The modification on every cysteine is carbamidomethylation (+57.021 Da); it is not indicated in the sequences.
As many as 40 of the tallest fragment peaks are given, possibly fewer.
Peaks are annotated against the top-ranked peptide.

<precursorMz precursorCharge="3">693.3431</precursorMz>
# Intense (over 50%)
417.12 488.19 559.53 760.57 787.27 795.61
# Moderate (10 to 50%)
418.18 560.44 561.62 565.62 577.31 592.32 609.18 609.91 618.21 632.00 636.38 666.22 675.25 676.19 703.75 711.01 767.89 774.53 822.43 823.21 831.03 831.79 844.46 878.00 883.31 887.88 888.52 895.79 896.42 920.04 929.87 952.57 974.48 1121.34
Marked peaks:
| m/z | ion |
|---|---|
| 417.12 | y3 |
| 418.18 | y3 M+1 |
| 488.19 | y4 |
| 559.53 | y5 |
| 560.44 | y5 M+1 |
| 561.62 | b9++ |
| 618.21 | b10++ |
| 666.22 | b11-H2O++ |
| 675.25 | b11++ |
| 711.01 | b12++ |
| 760.57 | b13++ |
| 795.61 | b14++ |
| 822.43 | b15-H2O++ |
| 831.79 | b15++ |
| 844.46 | y8 |
| 895.79 | b16++ |
| 952.57 | b17++ |
| 974.48 | b8 |
| 1121.34 | b9 |
What it could be:
* SHYLNTEEFIDAVAAELR - 99%
PTMs: none | Molecular formula: C92H140N24O31 | Mass error: -2.0 ppm | Share of listed intensity explained: 64% | Backbone bonds with an ion: 10 of 17 | Protein's organism: Oryza sativa | Precursor neutral mass: 2077.007 Da | Residues the ladder does not order: S1-E8

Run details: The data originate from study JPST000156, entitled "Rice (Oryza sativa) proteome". The sample originates from Oryza sativa. Sample conditions: material: undifferentiated cultured cells; extract: tryptic digest; fraction: IEF fraction 1. Enzymatic digestion was performed using trypsin. MS instrument: LTQ Orbitrap. Fragment m/z values are accurate only to about 0.5.